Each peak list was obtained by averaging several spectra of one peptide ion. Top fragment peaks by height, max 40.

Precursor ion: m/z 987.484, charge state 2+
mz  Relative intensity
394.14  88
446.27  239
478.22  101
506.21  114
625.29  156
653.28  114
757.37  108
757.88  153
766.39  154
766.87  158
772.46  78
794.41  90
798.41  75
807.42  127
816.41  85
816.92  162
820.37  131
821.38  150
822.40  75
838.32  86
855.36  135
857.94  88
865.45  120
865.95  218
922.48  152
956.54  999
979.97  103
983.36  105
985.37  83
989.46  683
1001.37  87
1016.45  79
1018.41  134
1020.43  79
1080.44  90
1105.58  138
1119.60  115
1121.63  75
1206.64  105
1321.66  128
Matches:
1. YDNLFDSYPSNLVSIAR	0.90
Molecular formula: C89H132N22O29
Assignments: 446.27 is y4; 772.46 is y7; 956.54 is y9; 1119.60 is y10; 1206.64 is y11; 1321.66 is y12; 506.21 is b4; 653.28 is b5; 855.36 is b7; 1018.41 is b8; 838.32 is b7-NH3; 1001.37 is b8-NH3; 478.22 is a4; 625.29 is a5

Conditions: Origin (species): Zea mays. Precursor fragmentation: CID.